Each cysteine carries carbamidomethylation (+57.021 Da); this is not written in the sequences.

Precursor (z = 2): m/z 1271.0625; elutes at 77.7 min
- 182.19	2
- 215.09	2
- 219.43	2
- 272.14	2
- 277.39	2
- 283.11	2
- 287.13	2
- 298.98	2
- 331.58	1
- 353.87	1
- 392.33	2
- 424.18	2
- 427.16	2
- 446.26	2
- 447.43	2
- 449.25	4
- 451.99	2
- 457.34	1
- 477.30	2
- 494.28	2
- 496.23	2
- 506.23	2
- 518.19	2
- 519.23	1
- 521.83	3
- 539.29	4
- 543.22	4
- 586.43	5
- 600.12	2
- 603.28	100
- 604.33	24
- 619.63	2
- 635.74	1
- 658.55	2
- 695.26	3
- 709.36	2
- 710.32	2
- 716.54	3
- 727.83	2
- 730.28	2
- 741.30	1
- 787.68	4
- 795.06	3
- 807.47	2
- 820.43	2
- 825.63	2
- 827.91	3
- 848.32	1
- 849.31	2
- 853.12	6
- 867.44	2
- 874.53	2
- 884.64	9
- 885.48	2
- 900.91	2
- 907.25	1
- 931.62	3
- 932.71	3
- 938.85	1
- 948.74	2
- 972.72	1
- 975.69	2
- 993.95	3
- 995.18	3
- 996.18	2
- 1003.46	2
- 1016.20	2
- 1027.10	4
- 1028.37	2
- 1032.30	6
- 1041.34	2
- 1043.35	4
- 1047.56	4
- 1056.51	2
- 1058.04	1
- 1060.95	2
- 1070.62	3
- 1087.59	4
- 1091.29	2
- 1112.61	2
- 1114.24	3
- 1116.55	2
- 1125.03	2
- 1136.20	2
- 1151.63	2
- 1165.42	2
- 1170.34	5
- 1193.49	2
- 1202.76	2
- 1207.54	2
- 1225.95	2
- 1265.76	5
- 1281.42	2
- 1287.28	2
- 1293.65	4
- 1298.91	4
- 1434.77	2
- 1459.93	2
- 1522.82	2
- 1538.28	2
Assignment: DEFFESDTDSANANNPALPPYAR
Est. probability: 0.90
Molecular formula: C110H157N29O41
Bond coverage: 6 of 22
Source protein: Uncharacterized protein (TK0001_0107, A0A2N9AH75)
Location: 56-78
Taxon: Methylorubrum extorquens
Precursor neutral mass: 2540.110 Da
Peak assignments:
603.28: y5
716.54: y6
787.68: y7
884.64: y8
1112.61: y10
539.29: b4
586.43: y5-NH3
604.33: y5 13C
885.48: y8 13C

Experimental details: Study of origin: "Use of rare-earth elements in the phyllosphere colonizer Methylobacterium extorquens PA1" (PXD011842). Species of origin: Methylorubrum extorquens PA1. Recorded for this sample: strain: PA1; material: bacterial cells. Protein digestion was performed with trypsin. The instrument in this experiment was Orbitrap Fusion; ions were fragmented by HCD. Fragment m/z values are accurate only to about 0.5.